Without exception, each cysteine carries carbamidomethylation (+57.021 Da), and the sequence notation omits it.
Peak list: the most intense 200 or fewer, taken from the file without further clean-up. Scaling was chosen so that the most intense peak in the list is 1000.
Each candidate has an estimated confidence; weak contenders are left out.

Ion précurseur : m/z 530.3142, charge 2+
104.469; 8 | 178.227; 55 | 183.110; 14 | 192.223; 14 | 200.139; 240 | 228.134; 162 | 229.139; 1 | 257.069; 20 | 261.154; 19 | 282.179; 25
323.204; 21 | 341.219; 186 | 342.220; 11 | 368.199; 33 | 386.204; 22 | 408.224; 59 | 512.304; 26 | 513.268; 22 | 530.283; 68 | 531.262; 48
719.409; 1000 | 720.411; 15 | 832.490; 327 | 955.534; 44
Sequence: NLLPTIFGGK
How sure: strong, 90%
Precursor error: +1.3 ppm
Cleavages seen: 4 of 9
Protein's organism: Drosophila melanogaster
Neutral mass: 1058.614 Da
Residues the ladder does not order: N1-L2, P4-I6, G8-K10
Ions assigned: 200.139: a2 | 228.134: b2 | 229.139: b2 M+1 | 261.154: y3 | 323.204: b3-H2O | 341.219: b3 | 342.220: b3 M+1 | 408.224: y4 | 719.409: y7 | 720.411: y7 M+1 | 832.490: y8

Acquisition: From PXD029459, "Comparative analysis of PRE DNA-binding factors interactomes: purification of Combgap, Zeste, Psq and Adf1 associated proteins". Taxon: Drosophila melanogaster. The digest was prepared with trypsin. Spectrometer: Orbitrap Fusion Lumos.